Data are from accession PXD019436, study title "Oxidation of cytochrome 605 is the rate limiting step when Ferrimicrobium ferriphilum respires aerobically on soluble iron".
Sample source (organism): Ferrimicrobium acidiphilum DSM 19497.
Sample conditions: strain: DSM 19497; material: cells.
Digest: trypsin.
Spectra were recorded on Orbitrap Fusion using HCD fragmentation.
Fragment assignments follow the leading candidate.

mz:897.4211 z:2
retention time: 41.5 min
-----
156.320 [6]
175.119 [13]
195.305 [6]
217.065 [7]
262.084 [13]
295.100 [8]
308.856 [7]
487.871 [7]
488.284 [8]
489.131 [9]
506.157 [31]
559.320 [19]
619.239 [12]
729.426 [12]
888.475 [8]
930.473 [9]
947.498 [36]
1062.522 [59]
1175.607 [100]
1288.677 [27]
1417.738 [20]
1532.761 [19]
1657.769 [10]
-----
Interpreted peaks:
  175.119 y1
  262.084 b2
  488.284 y4
  489.131 b4-NH3
  506.157 b4
  559.320 y5
  619.239 b5
  729.426 y7
  930.473 y8-NH3
  947.498 y8
  1062.522 y9
  1175.607 y10
  1288.677 y11
  1417.738 y12
  1532.761 y13
Peptide: M(+15.99)NDEILDW(+31.99)GIAELAR
Confidence: high
Next best: none
Modified residues: oxidation on M1 and dioxidation on W8; Formula: C76H120N20O28S; Error: -1.4 ppm; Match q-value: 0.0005; Neutral mass: 1792.828 Da; Residues the ladder does not order: M1-N2, G9-I10, E12-A14